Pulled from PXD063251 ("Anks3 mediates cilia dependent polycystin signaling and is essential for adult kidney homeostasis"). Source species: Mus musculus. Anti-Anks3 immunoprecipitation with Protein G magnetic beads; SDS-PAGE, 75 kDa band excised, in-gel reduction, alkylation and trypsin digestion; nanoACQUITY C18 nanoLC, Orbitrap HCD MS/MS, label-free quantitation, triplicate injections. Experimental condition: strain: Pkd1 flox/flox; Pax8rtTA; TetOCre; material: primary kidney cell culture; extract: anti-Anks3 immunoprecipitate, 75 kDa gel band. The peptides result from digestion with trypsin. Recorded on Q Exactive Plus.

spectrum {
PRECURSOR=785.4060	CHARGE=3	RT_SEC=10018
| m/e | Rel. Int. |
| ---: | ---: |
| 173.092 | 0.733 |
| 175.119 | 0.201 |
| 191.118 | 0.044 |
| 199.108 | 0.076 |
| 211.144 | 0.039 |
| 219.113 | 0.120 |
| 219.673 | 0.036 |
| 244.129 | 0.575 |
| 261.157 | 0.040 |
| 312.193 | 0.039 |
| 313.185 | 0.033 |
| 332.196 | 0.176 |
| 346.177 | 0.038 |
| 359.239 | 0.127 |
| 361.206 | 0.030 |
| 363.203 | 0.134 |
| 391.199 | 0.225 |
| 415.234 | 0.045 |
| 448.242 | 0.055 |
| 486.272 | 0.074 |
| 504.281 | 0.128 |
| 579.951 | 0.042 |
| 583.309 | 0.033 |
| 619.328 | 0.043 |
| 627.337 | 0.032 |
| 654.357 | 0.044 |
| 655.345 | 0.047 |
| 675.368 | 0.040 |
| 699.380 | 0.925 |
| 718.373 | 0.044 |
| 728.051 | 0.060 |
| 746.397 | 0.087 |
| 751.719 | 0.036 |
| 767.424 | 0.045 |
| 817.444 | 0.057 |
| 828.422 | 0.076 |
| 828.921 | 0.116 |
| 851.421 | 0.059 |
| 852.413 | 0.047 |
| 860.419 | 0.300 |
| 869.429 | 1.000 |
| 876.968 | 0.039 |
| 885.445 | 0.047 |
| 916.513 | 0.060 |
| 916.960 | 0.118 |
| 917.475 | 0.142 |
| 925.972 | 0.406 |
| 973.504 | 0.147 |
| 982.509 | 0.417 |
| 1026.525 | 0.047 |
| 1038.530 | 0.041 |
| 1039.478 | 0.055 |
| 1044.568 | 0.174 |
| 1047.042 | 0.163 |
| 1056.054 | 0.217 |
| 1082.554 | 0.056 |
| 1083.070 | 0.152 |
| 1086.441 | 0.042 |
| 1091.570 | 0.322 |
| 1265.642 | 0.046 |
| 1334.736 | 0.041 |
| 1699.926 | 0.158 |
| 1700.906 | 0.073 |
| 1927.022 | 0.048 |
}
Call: TAAFLLPILSQIYADGPGEALR and a calcium ion in place of two protons (+37.947 Da), position not fixed by the fragments
Confidence: uncertain
Could also be: none close
Measured neutral mass: 2353.196 Da
Fragment matches:
175.119: y1
359.239: y3
699.380: y7
1086.441: y10
869.429: y16++
925.972: y17++
982.509: y18++
1056.054: y19++
1091.570: y20++
173.092: b2
244.129: b3
391.199: b4
504.281: b5
860.419: y16-H2O++
916.960: y17-H2O++
973.504: y18-H2O++
1047.042: y19-H2O++
1082.554: y20-H2O++
1083.070: y20-NH3++
486.272: b5-H2O
363.203: a4
191.118: internal AF-CO
211.144: internal LP
219.113: internal AF
261.157: internal FL
332.196: internal AFL